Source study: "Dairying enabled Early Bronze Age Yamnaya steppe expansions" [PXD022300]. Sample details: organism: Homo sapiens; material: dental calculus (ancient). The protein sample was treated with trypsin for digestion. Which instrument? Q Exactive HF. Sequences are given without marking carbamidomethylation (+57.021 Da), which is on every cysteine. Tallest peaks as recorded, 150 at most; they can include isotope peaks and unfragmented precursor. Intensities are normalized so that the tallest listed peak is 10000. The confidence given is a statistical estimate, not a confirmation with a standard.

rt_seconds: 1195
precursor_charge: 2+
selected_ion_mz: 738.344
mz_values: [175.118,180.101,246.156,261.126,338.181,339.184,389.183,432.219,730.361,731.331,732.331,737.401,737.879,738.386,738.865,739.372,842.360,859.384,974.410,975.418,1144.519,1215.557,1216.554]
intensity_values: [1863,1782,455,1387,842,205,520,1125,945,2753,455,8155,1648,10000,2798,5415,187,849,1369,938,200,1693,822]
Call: IM[Oxidation]AGLDEPSNGEAR
Probability: 0.99
Modified residues: oxidation on M2 | Molecular formula: C59H98N18O24S | Explained intensity: 25% | Backbone bonds with an ion: 8 of 13 | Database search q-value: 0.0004 | Observed mass: 1474.673 Da | Stretches of unproven order: I1-M2, E7-N10, G11-E12
Assignments: 175.12 (y1) | 246.16 (y2) | 261.13 (b2) | 389.18 (b4) | 432.22 (y4) | 842.36 (y8-NH3) | 859.38 (y8) | 974.41 (y9) | 975.42 (y9 iso1) | 1144.52 (y11) | 1215.56 (y12) | 1216.55 (y12 iso1)